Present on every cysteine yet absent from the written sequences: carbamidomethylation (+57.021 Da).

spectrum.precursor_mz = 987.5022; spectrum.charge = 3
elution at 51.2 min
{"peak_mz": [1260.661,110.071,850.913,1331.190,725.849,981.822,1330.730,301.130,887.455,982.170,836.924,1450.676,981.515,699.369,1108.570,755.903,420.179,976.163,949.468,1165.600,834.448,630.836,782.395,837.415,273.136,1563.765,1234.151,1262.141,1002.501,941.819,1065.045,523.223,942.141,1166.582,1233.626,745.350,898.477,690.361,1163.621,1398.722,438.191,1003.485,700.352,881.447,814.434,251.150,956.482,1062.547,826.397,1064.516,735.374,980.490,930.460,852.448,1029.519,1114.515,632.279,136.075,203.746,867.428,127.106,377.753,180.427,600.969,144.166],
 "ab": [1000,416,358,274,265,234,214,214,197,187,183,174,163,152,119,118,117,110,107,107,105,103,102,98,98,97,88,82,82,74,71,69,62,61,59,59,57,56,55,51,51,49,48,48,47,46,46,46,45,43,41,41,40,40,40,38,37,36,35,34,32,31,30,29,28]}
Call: HYHGHLSAVYGLDLHPTIDVLVTCSR (99%)
PTMs: only the fixed ones; Calculated mass: 2959.4763 Da; Precursor mass error: +2.9 ppm; Backbone bonds with an ion: 18 of 25; Organism: Homo sapiens
Explained peaks: 523.223 [y4], 735.374 [y6], 834.448 [y7], 949.468 [y8], 1062.547 [y9], 1163.621 [y10], 1260.661 [y11], 630.836 [y11++], 699.369 [y12++], 755.903 [y13++], 898.477 [y16++], 1029.519 [y18++], 1065.045 [y19++], 1108.570 [y20++], 1233.626 [y22++], 1262.141 [y23++], 887.455 [y24+++], 301.130 [b2], 438.191 [b3], 632.279 [b5], 745.350 [b6], 1002.501 [b9], 1450.676 [b13], 725.849 [b13++], 1563.765 [b14], 782.395 [b14++], 850.913 [b15++], 690.361 [y12-H2O++], 420.179 [b3-H2O], 273.136 [a2], 981.515 [precursor-H2O+++], 981.822 [precursor-NH3+++], 251.150 [internal HL], 110.071 [imm(H)], 136.075 [imm(Y)]

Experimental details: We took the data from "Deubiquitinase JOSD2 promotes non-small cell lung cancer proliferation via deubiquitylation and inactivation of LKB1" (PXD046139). Sample origin: Homo sapiens. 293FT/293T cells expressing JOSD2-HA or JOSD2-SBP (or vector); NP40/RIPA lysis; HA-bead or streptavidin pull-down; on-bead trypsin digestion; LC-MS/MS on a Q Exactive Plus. Sample conditions: material: cell lysate affinity pull-down. Enzyme: trypsin. Spectra were acquired by HCD fragmentation; the instrument was Q Exactive Plus.